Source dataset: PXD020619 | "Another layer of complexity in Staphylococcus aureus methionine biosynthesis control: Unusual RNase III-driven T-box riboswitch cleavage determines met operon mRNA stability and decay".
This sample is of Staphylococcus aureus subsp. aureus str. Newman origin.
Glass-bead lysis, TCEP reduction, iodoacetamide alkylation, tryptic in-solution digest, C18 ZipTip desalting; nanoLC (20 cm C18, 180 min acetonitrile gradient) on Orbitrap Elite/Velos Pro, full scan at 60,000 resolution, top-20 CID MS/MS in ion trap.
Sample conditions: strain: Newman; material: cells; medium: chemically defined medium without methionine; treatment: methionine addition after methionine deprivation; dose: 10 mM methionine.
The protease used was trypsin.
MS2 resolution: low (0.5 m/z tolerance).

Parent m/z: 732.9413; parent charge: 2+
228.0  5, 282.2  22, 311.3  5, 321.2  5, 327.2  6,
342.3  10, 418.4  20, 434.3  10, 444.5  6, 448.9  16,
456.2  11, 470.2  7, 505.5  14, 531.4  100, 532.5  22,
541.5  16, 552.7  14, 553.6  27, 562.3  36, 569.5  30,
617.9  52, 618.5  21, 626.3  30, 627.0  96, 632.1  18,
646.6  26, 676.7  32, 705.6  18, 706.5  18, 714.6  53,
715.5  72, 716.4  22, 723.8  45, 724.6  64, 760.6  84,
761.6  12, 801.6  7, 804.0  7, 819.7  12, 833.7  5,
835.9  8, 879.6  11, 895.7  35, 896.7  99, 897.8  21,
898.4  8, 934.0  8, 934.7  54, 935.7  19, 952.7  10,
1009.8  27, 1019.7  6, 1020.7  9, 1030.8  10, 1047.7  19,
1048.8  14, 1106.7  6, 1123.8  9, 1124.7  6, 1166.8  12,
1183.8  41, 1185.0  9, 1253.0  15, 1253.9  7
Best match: LVENIK[Label:13C(6)15N(2)]NDLK[Label:13C(6)15N(2)]PR[Label:13C(6)15N(4)]
Probability correct: 75%
Other candidates: LVENIK[Label:13C(6)15N(2)]NDIK[Label:13C(6)15N(2)]PR[Label:13C(6)15N(4)] (20%)
Measured neutral mass: 1463.868 Da
Fragment assignments (first sequence):
228.0  5 (?), 282.2  22 (y2), 311.3  5 (?), 321.2  5 (?), 327.2  6 (?),
342.3  10 (b3), 418.4  20 (y3), 434.3  10 (?), 444.5  6 (?), 448.9  16 (y7++),
456.2  11 (b4), 470.2  7 (?), 505.5  14 (y8++), 531.4  100 (y4), 532.5  22 (y4 iso1),
541.5  16 (a5), 552.7  14 (?), 553.6  27 (y9-H2O++), 562.3  36 (y9++), 569.5  30 (b5),
617.9  52 (?), 618.5  21 (?), 626.3  30 (?), 627.0  96 (y10++), 632.1  18 (?),
646.6  26 (y5), 676.7  32 (y11++), 705.6  18 (b6), 706.5  18 (?), 714.6  53 (?),
715.5  72 (?), 716.4  22 (?), 723.8  45 (p-H2O++), 724.6  64 (?), 760.6  84 (y6),
761.6  12 (y6 iso1), 801.6  7 (b7-H2O), 804.0  7 (?), 819.7  12 (?), 833.7  5 (?),
835.9  8 (?), 879.6  11 (?), 895.7  35 (?), 896.7  99 (y7), 897.8  21 (y7 iso1),
898.4  8 (?), 934.0  8 (?), 934.7  54 (b8), 935.7  19 (b8 iso1), 952.7  10 (?),
1009.8  27 (y8), 1019.7  6 (a9), 1020.7  9 (?), 1030.8  10 (?), 1047.7  19 (b9),
1048.8  14 (b9 iso1), 1106.7  6 (y9-NH3), 1123.8  9 (y9), 1124.7  6 (y9 iso1), 1166.8  12 (b10-NH3),
1183.8  41 (b10), 1185.0  9 (?), 1253.0  15 (y10), 1253.9  7 (y10 iso1)